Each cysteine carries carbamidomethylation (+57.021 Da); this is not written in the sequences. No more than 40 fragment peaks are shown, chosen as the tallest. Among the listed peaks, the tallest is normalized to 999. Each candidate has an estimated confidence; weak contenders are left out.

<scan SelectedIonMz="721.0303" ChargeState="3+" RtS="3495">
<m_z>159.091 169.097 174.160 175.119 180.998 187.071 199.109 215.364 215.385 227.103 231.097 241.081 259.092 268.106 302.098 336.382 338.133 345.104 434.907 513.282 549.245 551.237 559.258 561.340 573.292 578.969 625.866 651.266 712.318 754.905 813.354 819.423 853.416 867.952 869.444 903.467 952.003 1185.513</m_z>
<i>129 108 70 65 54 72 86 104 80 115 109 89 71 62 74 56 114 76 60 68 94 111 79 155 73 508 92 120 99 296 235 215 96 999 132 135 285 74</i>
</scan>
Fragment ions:
175.119: y1 +R
561.340: y9(2+)
625.866: y10(2+) +E
754.905: y12(2+) +EE
819.423: y13(2+) +E
867.952: y14(2+) +P
903.467: y15(2+) +A
952.003: y16(2+) +P
259.092: b2 +EE
241.081: b2-H2O
338.133: b3-H2O
231.097: a2
169.097: int(PA)
199.109: int(EP-CO)
227.103: int(EP)
Putative peptide: EEPAPEEEEPLLLQRPER
Est. probability: 90%
Also possible: nothing close
Modified residues: none
Chemical formula: C93H149N25O34
Matched intensity: 54%
Bond coverage: 8 of 17
Protein: U3 small nucleolar RNA-associated protein 14 homolog A (UTP14A, Q9BVJ6)
Taxon: Homo sapiens

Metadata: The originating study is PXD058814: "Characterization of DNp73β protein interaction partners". organism=Homo sapiens. The study characterises the protein interaction partners of the p73 isoform DNp73beta. Saos-2 osteosarcoma cells were transduced with adenoviral vectors expressing DNp73beta, and co-immunoprecipitates were analysed by LC-MS/MS against control pull-downs, in two separate measurement batches. Experimental condition: strain: Saos-2; material: cells; genotype: adenoviral overexpression of DNp73beta; extract: co-immunoprecipitate. Digest: trypsin. Measured on Q Exactive HF (HCD).